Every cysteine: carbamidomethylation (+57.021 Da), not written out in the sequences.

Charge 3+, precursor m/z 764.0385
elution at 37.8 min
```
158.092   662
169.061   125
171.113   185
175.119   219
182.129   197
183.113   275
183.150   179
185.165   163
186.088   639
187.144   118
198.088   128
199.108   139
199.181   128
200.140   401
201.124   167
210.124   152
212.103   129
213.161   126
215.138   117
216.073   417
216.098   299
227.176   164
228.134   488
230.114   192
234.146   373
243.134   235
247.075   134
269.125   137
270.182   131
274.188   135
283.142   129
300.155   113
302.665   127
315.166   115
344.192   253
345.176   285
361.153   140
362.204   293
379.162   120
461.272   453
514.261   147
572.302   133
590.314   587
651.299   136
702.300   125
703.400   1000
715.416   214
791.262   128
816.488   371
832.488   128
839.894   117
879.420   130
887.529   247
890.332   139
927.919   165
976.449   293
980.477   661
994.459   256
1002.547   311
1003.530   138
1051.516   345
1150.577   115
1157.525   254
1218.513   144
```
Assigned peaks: 703.400 = y6, 158.092 = a2, 186.088 = b2, 590.314 = y5, 228.134 = internal-QV, 461.272 = y4, 200.140 = internal-QV-28, 234.146 = y2, 816.488 = y7, 1002.547 = y9, 216.098 = internal-QS, 362.204 = y3, 976.449 = b9-18, 345.176 = y3-17, 994.459 = b9, 1157.525 = b10, 344.192 = y3-18, 887.529 = y8, 243.134 = internal-LE, 230.114 = internal-TQ, 227.176 = internal-IL, 514.261 = b5, 269.125 = b3-18, 247.075 = internal-MD, 572.302 = y5-18, 212.103 = internal-TQ-18, 198.088 = internal-QS-18, 199.181 = internal-IL-28, 702.300 = b12(2+), 169.061 = b2-17, 215.138 = internal-LE-28, 315.166 = internal-VQS, 300.155 = internal-DAI
Match: NATQVVHEDYMDAILEVQSK
Assignment confidence: 99%
Mods: none
Mass error: -0.5 ppm
Intensity explained: 63%
Backbone bonds with an ion: 12 of 19
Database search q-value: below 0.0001
Protein: 26s protease regulatory subunit 6a (EmuJ_001190500, A0A068XYP6)
Species: Echinococcus multilocularis
Precursor neutral mass: 2289.094 Da
Residues the ladder does not order: N1-A2, T3-V5, V6-D9, S19-K20
Probably mixed in: YSQVAPLDMFTEK/2 at m/z 764.87, with 379.162 = b3, 980.477 = y8, 1051.516 = y9, 1150.577 = y10

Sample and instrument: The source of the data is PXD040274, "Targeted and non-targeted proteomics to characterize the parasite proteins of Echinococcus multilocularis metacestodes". Organism: Echinococcus multilocularis. Sample details: material: metacestode vesicle tissue; method: nanoLC C18, Q Exactive, data-dependent label-free. Digestion enzyme: trypsin. The fragments were produced by HCD.